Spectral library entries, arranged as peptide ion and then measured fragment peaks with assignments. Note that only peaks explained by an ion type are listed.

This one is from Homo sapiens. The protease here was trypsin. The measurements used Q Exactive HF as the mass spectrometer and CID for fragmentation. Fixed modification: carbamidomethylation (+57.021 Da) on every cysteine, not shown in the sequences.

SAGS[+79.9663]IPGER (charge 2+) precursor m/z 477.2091
70.066 <1.0%> [immonium P]
86.097 <7.6%> [immonium L/I]
131.082 <52.1%> [a2]
159.077 <33.6%> [b2]
175.119 <11.7%> [y1]
198.088 <3.5%> [b3-H2O]
216.098 <4.5%> [b3]
229.622 <4.7%> [y4²⁺]
284.124 <1.1%> [internal PGE]
285.119 <21.1%> [b4-H3PO4]
349.185 <3.6%> [y7-H3PO4²⁺]
361.183 <3.5%> [y3]
398.203 <4.1%> [b5-H3PO4]
441.210 <9.8%> [y4-NH3]
458.236 <100.0%> [y4]
571.319 <6.5%> [y5]
640.340 <6.4%> [y6-H3PO4]
697.363 <53.7%> [y7-H3PO4]
768.399 <1.3%> [y8-H3PO4]
Chance of being right: 99%